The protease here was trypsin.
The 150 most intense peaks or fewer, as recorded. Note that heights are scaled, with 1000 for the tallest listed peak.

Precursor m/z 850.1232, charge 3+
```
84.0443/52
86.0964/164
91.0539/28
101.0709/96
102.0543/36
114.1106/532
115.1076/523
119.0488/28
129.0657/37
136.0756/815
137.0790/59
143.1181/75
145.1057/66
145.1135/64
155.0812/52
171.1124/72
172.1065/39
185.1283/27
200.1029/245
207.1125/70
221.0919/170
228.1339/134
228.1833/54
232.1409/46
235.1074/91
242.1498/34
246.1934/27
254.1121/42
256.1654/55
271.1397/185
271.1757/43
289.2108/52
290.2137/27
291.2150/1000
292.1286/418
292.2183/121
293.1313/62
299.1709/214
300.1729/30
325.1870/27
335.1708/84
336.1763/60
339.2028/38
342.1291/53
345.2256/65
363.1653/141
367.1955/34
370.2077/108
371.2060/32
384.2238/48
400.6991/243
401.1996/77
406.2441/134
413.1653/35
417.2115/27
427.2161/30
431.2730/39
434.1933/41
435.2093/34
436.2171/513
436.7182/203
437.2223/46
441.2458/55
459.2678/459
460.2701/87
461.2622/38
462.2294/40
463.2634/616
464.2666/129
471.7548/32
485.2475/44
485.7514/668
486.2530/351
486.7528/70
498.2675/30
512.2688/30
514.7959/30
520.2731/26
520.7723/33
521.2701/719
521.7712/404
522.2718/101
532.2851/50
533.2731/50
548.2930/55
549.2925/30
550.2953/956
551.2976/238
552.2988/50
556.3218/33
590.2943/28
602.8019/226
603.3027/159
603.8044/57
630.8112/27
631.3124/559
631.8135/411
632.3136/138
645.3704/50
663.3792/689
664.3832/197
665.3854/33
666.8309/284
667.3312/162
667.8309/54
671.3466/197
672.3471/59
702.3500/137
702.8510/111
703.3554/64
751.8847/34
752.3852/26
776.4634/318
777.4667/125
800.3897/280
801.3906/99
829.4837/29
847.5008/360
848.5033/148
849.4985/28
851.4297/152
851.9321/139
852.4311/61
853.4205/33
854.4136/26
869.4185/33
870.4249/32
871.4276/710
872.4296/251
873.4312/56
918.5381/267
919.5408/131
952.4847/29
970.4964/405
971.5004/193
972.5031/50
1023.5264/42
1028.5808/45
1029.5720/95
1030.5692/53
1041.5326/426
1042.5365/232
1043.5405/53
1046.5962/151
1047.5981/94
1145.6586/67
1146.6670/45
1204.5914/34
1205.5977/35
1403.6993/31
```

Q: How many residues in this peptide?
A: Length: 23 residues.

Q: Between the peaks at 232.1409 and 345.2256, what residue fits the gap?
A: The residue mass of leucine or isoleucine (L/I) is 113.0841, which matches the gap of 113.0847.

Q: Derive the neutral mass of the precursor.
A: That works out to 2547.348 Da: (m/z − 1.00728) × 3.

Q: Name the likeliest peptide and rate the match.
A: (itraq4)-SINPDEAVAYGAAVQAAILSGDK(itraq4)
Estimated probability: 0.99

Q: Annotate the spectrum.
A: y1 (291.2150); y2 (406.2441); y3 (463.2634); y4 (550.2953); y5 (663.3792); y6 (776.4634); y7 (847.5008); y8 (918.5381); y9 (1046.5962); y10 (1145.6586); b1 (232.1409); b2 (345.2256); b3 (459.2678); b4 (556.3218); b5 (671.3466); b6 (800.3897); b7 (871.4276); b8 (970.4964); b9 (1041.5326); b10 (1204.5914); b13 (1403.6993); y4-H2O (532.2851); y4-NH3 (533.2731); y5-H2O (645.3704); y7-H2O (829.4837); y9-H2O (1028.5808); y9-NH3 (1029.5720); y9-H2O^2 (514.7959); b7-H2O (853.4205); b8-H2O (952.4847); b9-H2O (1023.5264); a3 (431.2730); internal-GA (129.0657); internal-AV-CO (143.1181); internal-AV (171.1124); internal-QA-CO (172.1065); internal-AI (185.1283); internal-QA (200.1029); internal-AY-CO (207.1125); internal-YG (221.0919); internal-IN (228.1339); internal-AY (235.1074); internal-AVA (242.1498); internal-AAI (256.1654); internal-QAA (271.1397); internal-AYG (292.1286); internal-AVQ (299.1709); internal-INP (325.1870); internal-PDE (342.1291); internal-AYGA (363.1653); internal-AAVQ (370.2077); internal-QAAI (384.2238); internal-PDEA (413.1653); E-H2O immonium (84.0443); L/I immonium (86.0964); Q immonium (101.0709); E immonium (102.0543); Y immonium (136.0756); reporter (114.1106); reporter (115.1076); Y immonium isotope (137.0790); y1 isotope (292.2183); internal-AYG isotope (293.1313); internal-AVQ isotope (300.1729); b3 isotope (460.2701); y3 isotope (464.2666); y4 isotope (551.2976); y4 2nd isotope (552.2988); y5 isotope (664.3832); y5 2nd isotope (665.3854); b5 isotope (672.3471); y6 isotope (777.4667); b6 isotope (801.3906); y7 isotope (848.5033); b7 isotope (872.4296); b7 2nd isotope (873.4312); y8 isotope (919.5408); b8 isotope (971.5004); b8 2nd isotope (972.5031); y9-NH3 isotope (1030.5692); b9 isotope (1042.5365); b9 2nd isotope (1043.5405); y9 isotope (1047.5981); y10 isotope (1146.6670); b10 isotope (1205.5977)